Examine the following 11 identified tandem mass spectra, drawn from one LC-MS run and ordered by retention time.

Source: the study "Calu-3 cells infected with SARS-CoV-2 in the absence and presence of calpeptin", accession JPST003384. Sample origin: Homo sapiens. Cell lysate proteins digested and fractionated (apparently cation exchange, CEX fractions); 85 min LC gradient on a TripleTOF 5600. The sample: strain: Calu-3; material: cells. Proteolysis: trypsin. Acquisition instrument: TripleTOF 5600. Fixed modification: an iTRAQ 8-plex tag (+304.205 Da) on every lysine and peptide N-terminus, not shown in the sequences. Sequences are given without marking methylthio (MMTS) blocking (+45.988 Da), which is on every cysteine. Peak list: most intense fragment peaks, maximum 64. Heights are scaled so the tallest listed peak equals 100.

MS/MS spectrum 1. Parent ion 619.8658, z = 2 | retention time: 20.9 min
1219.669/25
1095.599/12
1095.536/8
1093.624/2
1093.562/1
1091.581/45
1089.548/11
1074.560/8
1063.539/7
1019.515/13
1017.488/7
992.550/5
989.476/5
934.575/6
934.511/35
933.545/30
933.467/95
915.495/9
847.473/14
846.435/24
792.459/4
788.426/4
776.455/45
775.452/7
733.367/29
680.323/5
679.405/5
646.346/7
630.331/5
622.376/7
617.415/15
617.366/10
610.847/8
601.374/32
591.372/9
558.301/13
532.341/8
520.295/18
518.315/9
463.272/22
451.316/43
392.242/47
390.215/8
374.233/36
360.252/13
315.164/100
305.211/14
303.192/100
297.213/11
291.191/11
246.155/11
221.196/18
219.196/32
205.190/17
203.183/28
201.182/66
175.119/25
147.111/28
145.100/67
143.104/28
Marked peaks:
m/z 305.211: tag ion
m/z 392.242: b1
m/z 451.316: y1
m/z 532.341: a3
m/z 617.366: b4
m/z 622.376: y4
m/z 679.405: y5
m/z 776.455: y6
m/z 788.426: b7
Candidates, best first: {"SAPGGGGK": 0.90}
Mass error: -5.6 ppm
Bonds covered: 5 of 7

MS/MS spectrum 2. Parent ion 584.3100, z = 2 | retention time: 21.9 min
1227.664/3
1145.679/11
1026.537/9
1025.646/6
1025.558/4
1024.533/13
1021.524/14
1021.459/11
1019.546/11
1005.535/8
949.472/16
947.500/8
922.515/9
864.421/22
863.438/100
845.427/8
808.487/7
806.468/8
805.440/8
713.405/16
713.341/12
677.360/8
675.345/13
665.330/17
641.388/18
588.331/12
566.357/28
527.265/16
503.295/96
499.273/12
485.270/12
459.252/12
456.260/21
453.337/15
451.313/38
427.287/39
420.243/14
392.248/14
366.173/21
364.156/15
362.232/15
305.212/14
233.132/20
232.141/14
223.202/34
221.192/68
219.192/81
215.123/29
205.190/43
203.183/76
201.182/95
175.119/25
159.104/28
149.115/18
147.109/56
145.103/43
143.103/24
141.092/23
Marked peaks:
m/z 175.119: y1
m/z 232.141: y2
m/z 305.212: tag ion
m/z 392.248: b1
m/z 503.295: y5
m/z 675.345: y7
Candidates, best first: {"STGDGTLGR": 0.90}
Mass error: -12.3 ppm
Bonds covered: 5 of 8

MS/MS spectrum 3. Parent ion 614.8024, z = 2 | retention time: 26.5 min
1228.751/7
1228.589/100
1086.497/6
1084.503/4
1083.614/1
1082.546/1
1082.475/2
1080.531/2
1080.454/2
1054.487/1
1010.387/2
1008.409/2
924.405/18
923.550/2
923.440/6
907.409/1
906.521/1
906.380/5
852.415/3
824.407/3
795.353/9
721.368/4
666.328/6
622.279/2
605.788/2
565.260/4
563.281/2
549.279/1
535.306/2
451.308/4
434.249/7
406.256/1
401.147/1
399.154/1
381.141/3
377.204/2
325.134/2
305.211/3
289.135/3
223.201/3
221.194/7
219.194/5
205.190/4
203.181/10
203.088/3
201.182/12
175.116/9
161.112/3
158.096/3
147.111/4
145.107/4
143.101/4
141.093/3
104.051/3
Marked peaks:
m/z 104.051: imm(M)
m/z 175.116: y1
m/z 289.135: y2-NH3
m/z 305.211: tag ion
m/z 377.204: y3
m/z 406.256: a1
m/z 434.249: b1
m/z 535.306: a2
m/z 565.260: y5
m/z 605.788: parent-H2O++
m/z 721.368: b4
m/z 795.353: y7
m/z 852.415: b5
m/z 923.440: b6
m/z 1054.487: b7
Candidates, best first: {"EETGMAMR": 0.98}
Mass error: +0.7 ppm
Bonds covered: 6 of 7

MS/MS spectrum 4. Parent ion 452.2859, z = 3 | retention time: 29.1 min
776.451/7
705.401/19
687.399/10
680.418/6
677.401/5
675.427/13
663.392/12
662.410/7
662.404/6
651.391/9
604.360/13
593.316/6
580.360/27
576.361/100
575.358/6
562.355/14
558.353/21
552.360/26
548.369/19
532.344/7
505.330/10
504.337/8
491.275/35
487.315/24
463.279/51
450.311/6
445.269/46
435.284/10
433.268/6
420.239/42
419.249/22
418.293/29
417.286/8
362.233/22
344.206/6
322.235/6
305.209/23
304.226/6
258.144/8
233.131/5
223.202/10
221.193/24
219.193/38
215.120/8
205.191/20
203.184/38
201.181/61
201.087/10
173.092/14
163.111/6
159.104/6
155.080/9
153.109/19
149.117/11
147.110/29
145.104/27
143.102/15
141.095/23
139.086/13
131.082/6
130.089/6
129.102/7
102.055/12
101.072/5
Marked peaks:
m/z 305.209: tag ion
m/z 362.233: b1
m/z 435.284: a2
m/z 445.269: b2-H2O
m/z 463.279: b2
m/z 548.369: a3
m/z 552.360: y2
m/z 558.353: b3-H2O
m/z 576.361: b3
m/z 662.410: y3-H2O
m/z 663.392: y3-NH3
m/z 675.427: b4
m/z 680.418: y3
Candidates, best first: {"GTLVQTK": 0.95}
Mass error: -6.1 ppm
Bonds covered: 5 of 6

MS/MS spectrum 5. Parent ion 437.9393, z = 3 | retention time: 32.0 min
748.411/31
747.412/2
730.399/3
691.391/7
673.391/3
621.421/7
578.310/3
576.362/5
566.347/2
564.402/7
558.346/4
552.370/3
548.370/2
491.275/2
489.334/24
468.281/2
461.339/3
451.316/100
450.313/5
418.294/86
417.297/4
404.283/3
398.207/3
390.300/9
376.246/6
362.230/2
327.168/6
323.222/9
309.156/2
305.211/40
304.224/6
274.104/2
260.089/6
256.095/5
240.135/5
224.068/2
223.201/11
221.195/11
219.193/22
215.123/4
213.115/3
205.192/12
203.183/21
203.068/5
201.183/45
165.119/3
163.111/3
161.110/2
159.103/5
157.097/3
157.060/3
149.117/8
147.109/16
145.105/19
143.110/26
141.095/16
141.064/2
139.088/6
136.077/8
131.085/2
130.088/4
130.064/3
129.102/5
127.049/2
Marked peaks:
m/z 260.089: SDG internal
m/z 274.104: ASD internal
m/z 305.211: tag ion
m/z 390.300: a1
m/z 418.294: b1
m/z 451.316: y1
m/z 461.339: a2
m/z 489.334: b2
m/z 548.370: a3
m/z 564.402: y2
m/z 576.362: b3
m/z 621.421: y3
m/z 691.391: b4
m/z 730.399: b5-H2O
m/z 748.411: b5
Candidates, best first: {"IASDGLK": 0.99}
Mass error: -4.5 ppm
Bonds covered: 6 of 6

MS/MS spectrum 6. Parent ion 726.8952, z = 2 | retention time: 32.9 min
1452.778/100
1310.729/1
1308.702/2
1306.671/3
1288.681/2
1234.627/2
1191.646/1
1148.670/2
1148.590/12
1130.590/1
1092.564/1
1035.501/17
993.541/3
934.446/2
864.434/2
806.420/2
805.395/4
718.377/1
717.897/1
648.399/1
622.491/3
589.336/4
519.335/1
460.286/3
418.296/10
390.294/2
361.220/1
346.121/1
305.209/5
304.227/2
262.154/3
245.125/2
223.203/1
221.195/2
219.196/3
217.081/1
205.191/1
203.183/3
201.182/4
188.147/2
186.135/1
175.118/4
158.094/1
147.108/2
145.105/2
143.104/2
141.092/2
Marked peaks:
m/z 158.094: y1-NH3
m/z 175.118: y1
m/z 245.125: y2-NH3
m/z 262.154: y2
m/z 361.220: y3
m/z 390.294: a1
m/z 418.296: b1
m/z 460.286: y4
m/z 519.335: b2
m/z 589.336: y5
m/z 648.399: b3
m/z 717.897: parent-H2O++
m/z 718.377: y6
m/z 805.395: y7
m/z 934.446: y8
m/z 1035.501: y9
m/z 1092.564: b7
m/z 1191.646: b8
m/z 1452.778: parent
Candidates, best first: {"ITESEEVVSR": 0.99}
Mass error: -1.1 ppm
Bonds covered: 9 of 9

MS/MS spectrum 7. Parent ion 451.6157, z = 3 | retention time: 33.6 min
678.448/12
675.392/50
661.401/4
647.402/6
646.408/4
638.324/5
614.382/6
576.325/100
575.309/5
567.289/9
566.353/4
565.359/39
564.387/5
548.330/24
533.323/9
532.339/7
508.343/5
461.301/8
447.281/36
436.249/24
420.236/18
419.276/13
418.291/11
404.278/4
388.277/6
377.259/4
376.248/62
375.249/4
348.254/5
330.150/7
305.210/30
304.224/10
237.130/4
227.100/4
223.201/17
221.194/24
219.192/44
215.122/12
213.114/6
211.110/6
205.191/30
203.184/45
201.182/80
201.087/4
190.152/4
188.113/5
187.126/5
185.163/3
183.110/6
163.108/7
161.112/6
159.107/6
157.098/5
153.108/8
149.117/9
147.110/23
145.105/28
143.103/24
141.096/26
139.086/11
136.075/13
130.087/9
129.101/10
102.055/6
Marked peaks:
m/z 102.055: imm(E)
m/z 305.210: tag ion
m/z 348.254: a1
m/z 376.248: b1
m/z 447.281: b2
m/z 548.330: a3
m/z 565.359: y2
m/z 576.325: b3
m/z 647.402: a4
m/z 675.392: b4
m/z 678.448: y3
Candidates, best first: {"AAEVLNK": 0.90}
Mass error: -2.4 ppm
Bonds covered: 5 of 6

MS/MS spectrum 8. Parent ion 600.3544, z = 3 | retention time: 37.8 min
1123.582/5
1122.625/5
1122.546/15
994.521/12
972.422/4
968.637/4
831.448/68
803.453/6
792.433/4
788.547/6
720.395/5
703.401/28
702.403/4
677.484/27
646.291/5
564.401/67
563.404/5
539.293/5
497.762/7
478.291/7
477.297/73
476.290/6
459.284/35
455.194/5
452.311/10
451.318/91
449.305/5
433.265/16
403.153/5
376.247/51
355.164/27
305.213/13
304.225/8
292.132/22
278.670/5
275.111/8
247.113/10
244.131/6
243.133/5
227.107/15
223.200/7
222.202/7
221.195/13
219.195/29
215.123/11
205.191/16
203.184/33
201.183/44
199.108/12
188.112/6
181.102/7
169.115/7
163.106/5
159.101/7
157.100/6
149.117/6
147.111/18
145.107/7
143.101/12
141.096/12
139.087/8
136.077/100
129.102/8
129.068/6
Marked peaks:
m/z 136.077: imm(Y)
m/z 199.108: TP internal
m/z 305.213: tag ion
m/z 376.247: b1
m/z 449.305: a2
m/z 451.318: y1
m/z 459.284: b2-H2O
m/z 476.290: y5-NH3++
m/z 477.297: b2
m/z 564.401: y2
m/z 677.484: y3
m/z 803.453: a5
m/z 831.448: b5
m/z 994.521: b6
Candidates, best first: {"ATPEQYQILK": 0.99}
Mass error: -2.0 ppm
Bonds covered: 7 of 9

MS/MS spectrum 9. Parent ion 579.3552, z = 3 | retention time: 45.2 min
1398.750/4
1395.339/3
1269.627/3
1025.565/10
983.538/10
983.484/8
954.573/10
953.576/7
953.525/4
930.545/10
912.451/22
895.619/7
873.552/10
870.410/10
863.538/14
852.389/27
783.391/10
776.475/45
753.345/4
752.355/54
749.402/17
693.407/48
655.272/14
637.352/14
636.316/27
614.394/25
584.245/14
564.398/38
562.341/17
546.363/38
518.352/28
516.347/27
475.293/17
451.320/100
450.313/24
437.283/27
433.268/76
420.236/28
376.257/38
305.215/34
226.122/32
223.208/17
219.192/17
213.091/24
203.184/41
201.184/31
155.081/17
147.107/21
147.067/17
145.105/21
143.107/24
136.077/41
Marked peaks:
m/z 305.215: tag ion
m/z 433.268: b1
m/z 451.320: y1
m/z 518.352: a2
m/z 546.363: b2
m/z 564.398: y2
m/z 776.475: y4
m/z 863.538: b5
m/z 873.552: y5
m/z 930.545: y6
Candidates, best first: {"QIFIGPPDIK": 0.99}
Mass error: -3.2 ppm
Bonds covered: 7 of 9

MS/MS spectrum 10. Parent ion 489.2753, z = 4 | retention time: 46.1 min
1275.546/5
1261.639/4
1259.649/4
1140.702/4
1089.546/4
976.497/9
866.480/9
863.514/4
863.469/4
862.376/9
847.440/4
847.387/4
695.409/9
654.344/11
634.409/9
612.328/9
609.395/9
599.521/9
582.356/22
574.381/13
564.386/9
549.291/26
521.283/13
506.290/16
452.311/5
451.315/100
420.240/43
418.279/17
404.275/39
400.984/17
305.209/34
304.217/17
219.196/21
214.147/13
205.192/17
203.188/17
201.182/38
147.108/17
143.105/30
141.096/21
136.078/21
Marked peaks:
m/z 420.240: b1
m/z 451.315: y1
m/z 521.283: a2
m/z 549.291: b2
m/z 582.356: y2
m/z 1089.546: b7
m/z 1259.649: b9
Candidates, best first: {"DEPDTNLVALMK": 0.99}
Mass error: +0.9 ppm
Bonds covered: 6 of 11

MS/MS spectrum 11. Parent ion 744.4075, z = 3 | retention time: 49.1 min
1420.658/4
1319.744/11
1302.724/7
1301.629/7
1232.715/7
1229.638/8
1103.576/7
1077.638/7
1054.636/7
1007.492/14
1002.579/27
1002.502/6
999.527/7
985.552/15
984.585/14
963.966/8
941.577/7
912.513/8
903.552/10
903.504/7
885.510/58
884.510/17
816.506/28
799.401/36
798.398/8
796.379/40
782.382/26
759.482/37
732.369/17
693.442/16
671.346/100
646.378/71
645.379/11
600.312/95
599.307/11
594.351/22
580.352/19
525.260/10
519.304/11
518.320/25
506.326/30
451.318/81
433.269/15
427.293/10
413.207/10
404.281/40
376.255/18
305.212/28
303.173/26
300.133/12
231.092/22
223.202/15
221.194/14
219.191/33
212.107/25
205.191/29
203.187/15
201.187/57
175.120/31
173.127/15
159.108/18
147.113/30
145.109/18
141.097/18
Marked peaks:
m/z 305.212: tag ion
m/z 404.281: b1
m/z 451.318: y1
m/z 518.320: b2
m/z 600.312: y2
m/z 646.378: b3
m/z 671.346: y3
m/z 782.382: y4-NH3
m/z 799.401: y4
m/z 885.510: b6-H2O
m/z 903.504: b6
m/z 984.585: b7-H2O
m/z 985.552: b7-NH3
m/z 999.527: y6
m/z 1002.579: b7
m/z 1229.638: y8
Candidates, best first: {"VNQIGSVTESLQACK": 0.98}
Mass error: +4.3 ppm
Bonds covered: 10 of 14